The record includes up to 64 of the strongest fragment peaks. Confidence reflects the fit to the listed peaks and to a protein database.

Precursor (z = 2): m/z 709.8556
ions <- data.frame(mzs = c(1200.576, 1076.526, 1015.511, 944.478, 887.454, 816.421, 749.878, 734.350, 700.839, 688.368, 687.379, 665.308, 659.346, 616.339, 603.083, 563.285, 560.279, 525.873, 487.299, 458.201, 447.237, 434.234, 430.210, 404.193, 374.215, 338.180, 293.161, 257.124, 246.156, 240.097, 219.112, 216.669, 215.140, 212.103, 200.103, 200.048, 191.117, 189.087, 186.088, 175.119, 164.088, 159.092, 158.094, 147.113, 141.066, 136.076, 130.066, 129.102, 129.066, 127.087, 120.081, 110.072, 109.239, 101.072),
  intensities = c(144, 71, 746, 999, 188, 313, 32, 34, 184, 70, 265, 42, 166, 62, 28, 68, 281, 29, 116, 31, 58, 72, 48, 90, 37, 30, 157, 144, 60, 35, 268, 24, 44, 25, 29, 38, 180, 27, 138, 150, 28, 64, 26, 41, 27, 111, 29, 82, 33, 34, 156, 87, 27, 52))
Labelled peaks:
* 175.12 = y1 +R
* 374.22 = y3 +AQ
* 487.30 = y4 +L
* 616.34 = y5 +E
* 687.38 = y6 +A
* 816.42 = y7 +E
* 887.45 = y8 +A
* 944.48 = y9 +G
* 1015.51 = y10 +A
* 1200.58 = y12 +GQ
* 219.11 = b2 +FA
* 404.19 = b4 +GQ
* 158.09 = y1-NH3
* 563.29 = y11-H2O++
* 458.20 = b5-NH3
* 191.12 = a2
* 700.84 = p-H2O++
* 129.07 = internal AG
* 186.09 = internal GQ
* 200.10 = internal QA
* 257.12 = internal AGQ
* 101.07 = imm Q
* 120.08 = imm F
Rank 1: FAGQAGAEAELAQR - 99%
Mods: none
Chemical formula: C60H95N19O21
Intensity explained: 70%
Bonds covered: 10 of 13
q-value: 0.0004
Taxon: Pseudomonas aeruginosa
Order not fixed by the main ion series: F1-A2, G3-Q4, A12-Q13

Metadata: The specimen is from Pseudomonas aeruginosa BWHPSA046. The enzyme used for digestion was trypsin. Spectra were acquired on Q Exactive Plus. The peak lists were processed by MaxQuant, which moves fragments of known charge to their 1+ m/z.